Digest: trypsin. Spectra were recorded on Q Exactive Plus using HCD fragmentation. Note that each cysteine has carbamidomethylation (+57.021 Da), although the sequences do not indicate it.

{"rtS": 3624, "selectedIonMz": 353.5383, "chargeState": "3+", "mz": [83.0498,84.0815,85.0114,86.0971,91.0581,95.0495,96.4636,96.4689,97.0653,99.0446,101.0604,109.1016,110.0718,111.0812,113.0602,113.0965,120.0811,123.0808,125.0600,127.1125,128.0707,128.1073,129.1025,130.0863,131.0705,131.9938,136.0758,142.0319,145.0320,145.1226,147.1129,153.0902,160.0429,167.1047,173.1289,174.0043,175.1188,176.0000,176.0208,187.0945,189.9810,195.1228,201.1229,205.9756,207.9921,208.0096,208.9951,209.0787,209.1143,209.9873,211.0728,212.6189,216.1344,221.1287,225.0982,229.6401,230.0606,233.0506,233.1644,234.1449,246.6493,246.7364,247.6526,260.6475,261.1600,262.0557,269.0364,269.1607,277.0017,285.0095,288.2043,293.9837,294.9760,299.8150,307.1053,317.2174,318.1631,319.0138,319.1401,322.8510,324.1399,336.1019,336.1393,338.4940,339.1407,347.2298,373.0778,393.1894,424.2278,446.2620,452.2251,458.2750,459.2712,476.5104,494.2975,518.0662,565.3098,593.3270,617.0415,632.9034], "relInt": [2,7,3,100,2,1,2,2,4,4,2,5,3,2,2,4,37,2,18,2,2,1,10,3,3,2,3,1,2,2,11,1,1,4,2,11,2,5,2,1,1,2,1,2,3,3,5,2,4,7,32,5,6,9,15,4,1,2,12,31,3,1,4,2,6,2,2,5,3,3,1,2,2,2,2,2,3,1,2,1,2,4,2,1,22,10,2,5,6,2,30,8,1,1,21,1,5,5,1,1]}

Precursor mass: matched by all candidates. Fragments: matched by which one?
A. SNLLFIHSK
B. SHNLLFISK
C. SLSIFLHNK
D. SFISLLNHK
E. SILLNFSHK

Answer: B (SHNLLFISK). Number of matched b and y ions: 2 for A, 9 for B, 3 for C, 1 for D and 2 for E.

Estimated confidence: 99%
Peak assignments:
y1 147.1129
y2 234.1449
y3 347.2298
y4 494.2975
y4^2 247.6526
b2 225.0982
b3 339.1407
b4 452.2251
b5 565.3098
y1-H2O 129.1025
y1-NH3 130.0863
y2-H2O 216.1344
a4 424.2278
IS-CO internal 173.1289
IS internal 201.1229
LF-CO internal 233.1644
LF internal 261.1600
immonium K-NH3 84.0815
immonium L/I 86.0971
immonium H 110.0718
immonium F 120.0811